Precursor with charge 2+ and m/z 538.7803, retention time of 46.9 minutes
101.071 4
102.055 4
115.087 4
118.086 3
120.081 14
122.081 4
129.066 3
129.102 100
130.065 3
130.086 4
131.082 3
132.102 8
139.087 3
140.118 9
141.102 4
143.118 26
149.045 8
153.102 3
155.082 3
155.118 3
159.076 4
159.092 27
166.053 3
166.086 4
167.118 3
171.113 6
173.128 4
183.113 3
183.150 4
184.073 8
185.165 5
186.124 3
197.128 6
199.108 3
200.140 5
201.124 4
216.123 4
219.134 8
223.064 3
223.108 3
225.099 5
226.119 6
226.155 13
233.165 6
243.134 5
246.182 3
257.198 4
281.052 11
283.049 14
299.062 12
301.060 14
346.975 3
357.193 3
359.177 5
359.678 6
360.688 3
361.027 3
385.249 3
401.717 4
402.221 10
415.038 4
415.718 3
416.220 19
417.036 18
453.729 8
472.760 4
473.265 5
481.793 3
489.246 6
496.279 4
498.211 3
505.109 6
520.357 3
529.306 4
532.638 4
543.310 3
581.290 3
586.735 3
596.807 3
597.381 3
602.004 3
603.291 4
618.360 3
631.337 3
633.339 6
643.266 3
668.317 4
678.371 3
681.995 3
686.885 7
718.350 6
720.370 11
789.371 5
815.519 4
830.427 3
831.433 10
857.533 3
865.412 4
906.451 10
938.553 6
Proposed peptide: GLWSHSYKV [99%]
Modifications: none | Elemental formula: C51H73N13O13 | Monoisotopic mass: 1075.5451 Da | Precursor error: +0.9 ppm | Intensity explained: 18% | Bond coverage: 7 of 8 | Protein's organism: Homo sapiens | Measured neutral mass: 1075.546 Da
Peak labels: 118.086 y1+, 143.118 a2+, 153.102 b2-H2O+, 159.092 imm(W), 171.113 b2+, 246.182 y2+, 357.193 b3+, 360.688 y6++, 453.729 y7++, 496.279 y4+, 581.290 b5+, 633.339 y5+, 668.317 b6+, 720.370 y6+, 906.451 y7+

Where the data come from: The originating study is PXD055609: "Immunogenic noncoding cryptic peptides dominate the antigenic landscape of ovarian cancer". Species: Homo sapiens. Sample conditions: clinical group: metastatic ovarian cancer; extract: HLA class I immunopeptidome. Digestion: none; peptides measured without protease treatment. Recorded with HCD fragmentation (instrument: Orbitrap Eclipse).